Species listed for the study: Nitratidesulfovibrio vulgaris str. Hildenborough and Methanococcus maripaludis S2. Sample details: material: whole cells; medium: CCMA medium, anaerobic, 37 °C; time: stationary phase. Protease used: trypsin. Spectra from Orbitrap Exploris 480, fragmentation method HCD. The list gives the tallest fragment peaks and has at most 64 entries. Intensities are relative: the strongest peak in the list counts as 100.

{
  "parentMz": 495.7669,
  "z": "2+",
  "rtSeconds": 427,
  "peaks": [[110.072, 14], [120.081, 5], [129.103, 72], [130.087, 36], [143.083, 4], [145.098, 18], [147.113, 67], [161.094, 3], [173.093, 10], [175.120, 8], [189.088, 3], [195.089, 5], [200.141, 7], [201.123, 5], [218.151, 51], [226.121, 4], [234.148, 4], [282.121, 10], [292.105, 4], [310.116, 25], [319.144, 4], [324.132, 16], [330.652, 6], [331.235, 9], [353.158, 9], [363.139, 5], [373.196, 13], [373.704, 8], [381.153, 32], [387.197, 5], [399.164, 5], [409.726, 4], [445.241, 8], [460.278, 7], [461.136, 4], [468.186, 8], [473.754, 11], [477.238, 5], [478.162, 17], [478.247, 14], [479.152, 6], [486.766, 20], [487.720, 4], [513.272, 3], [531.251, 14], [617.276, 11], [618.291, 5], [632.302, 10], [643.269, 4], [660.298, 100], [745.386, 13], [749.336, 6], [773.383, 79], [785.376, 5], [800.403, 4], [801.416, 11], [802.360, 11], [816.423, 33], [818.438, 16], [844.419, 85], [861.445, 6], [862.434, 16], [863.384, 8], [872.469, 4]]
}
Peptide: TASRDEIAK
Confidence: 99%
Modifications: none | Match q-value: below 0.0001 | From protein: DnaJ protein, putative (DVU_1876, Q72AW4) | Protein's organism: Nitratidesulfovibrio vulgaris | Observed mass: 989.519 Da | Stretches of unproven order: S3-D5
Annotation:
129.103 y(1)-18
130.087 y(1)-17
145.098 a(2)
147.113 y(1)
173.093 b(2)
200.141 y(2)-18
201.123 y(2)-17
218.151 y(2)
330.652 b(6)^2
331.235 y(3)
387.197 b(7)^2
409.726 y(7)^2
445.241 y(8)^2
460.278 y(4)
486.766 prec-18^2
531.251 b(5)
632.302 a(6)
643.269 b(6)-17
660.298 b(6)
745.386 a(7)
773.383 b(7)
801.416 y(7)-17
816.423 a(8)
818.438 y(7)
844.419 b(8)